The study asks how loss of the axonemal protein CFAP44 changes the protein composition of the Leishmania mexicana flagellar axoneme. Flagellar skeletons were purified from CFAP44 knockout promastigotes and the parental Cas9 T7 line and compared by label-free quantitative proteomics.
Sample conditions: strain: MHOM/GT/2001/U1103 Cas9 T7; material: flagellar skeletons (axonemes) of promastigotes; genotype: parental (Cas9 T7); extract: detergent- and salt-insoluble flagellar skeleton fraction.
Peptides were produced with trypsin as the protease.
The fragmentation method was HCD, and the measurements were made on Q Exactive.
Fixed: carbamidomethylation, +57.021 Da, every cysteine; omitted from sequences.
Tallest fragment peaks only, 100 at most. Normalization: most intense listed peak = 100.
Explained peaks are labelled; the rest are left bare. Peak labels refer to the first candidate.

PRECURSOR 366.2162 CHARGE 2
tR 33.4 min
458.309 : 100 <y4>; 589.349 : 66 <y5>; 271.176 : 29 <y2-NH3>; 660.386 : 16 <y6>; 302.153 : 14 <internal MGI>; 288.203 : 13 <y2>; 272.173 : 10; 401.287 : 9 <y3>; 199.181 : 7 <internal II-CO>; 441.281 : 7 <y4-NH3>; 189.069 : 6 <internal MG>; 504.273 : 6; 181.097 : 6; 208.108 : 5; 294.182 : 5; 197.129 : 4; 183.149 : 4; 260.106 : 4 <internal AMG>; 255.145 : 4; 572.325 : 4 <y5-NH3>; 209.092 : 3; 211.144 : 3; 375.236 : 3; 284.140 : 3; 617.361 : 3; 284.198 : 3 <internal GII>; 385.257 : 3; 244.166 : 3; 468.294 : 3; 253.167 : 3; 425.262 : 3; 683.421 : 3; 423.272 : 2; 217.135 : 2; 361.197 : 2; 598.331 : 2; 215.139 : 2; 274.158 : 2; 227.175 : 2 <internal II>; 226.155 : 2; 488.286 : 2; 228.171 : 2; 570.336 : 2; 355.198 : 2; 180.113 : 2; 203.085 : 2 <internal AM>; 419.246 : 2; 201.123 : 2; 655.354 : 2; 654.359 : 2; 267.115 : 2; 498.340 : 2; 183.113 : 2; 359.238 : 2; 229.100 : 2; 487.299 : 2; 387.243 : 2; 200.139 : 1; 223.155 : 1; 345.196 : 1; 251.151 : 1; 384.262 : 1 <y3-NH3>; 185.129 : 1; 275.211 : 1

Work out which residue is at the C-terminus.
That is arginine (R).

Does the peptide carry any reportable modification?
No modification to report.

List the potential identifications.
1) AAMGIIR: near certain